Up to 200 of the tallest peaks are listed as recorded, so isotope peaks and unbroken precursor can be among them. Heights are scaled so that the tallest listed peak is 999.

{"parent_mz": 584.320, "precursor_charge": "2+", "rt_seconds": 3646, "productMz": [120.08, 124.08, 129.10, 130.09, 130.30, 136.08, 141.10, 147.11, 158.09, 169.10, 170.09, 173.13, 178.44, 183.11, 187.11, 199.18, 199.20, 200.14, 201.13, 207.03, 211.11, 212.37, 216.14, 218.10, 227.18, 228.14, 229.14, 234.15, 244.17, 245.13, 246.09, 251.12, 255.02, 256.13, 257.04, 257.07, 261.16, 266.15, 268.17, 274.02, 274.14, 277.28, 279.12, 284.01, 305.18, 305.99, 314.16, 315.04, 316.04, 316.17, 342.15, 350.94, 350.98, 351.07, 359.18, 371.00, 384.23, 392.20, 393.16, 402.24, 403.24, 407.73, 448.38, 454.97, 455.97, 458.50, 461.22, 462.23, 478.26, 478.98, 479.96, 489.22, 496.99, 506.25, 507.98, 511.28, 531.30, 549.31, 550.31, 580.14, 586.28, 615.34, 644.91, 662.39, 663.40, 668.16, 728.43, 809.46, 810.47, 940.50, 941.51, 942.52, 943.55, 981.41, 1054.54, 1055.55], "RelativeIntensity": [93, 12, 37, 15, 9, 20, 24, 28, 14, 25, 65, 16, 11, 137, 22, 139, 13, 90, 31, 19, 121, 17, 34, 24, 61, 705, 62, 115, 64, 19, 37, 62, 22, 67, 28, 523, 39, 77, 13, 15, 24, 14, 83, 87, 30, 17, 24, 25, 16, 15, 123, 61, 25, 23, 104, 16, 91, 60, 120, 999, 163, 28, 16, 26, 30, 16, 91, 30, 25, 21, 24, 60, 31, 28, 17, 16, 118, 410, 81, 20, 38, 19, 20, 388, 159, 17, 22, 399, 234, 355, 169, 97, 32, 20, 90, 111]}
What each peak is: 147.11 [y(1) +K], 234.15 [y(2) +S], 305.18 [y(3) +A], 402.24 [y(4) +P], 549.31 [y(5) +F], 662.39 [y(6) +L], 809.46 [y(7) +F], 940.50 [y(8) +M], 1054.54 [y(9) +N], 228.14 [b(2) +IN], 359.18 [b(3) +M], 506.25 [b(4) +F], 129.10 [y(1)-H2O], 130.09 [y(1)-NH3], 216.14 [y(2)-H2O], 384.23 [y(4)-H2O], 531.30 [y(5)-H2O], 266.15 [y(5)-H2O++], 211.11 [b(2)-NH3], 342.15 [b(3)-NH3], 489.22 [b(4)-NH3], 200.14 [a(2)], 141.10 [int PA-CO], 169.10 [int PA], 218.10 [int NM-CO], 245.13 [int FP], 246.09 [int NM], 251.12 [int MF-CO], 256.13 [int PAS], 261.16 [int FL], 279.12 [int MF], 316.17 [int FPA], 392.20 [int MFL], 393.16 [int NMF], 120.08 [imm F], 229.14 [b(2) 13C], 403.24 [y(4) 13C], 550.31 [y(5) 13C], 663.40 [y(6) 13C], 810.47 [y(7) 13C], 941.51 [y(8) 13C], 942.52 [y(8) 13C2], 1055.55 [y(9) 13C]
Best hit: INMFLFPASK 99%
Modifications: none
Formula: C56H86N12O13S
Calculated monoisotopic mass: 1166.6158 Da
Backbone bonds with an ion: 9 of 9
Source protein: V-type proton ATPase 116 kDa subunit a 2 (ATP6V0A2, Q9Y487)
Residues: 628-637
Taxon: Homo sapiens
Measured neutral mass: 1166.625 Da
Order not shown by the fragments: none

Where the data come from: The sample derives from Homo sapiens. Fragmented by HCD.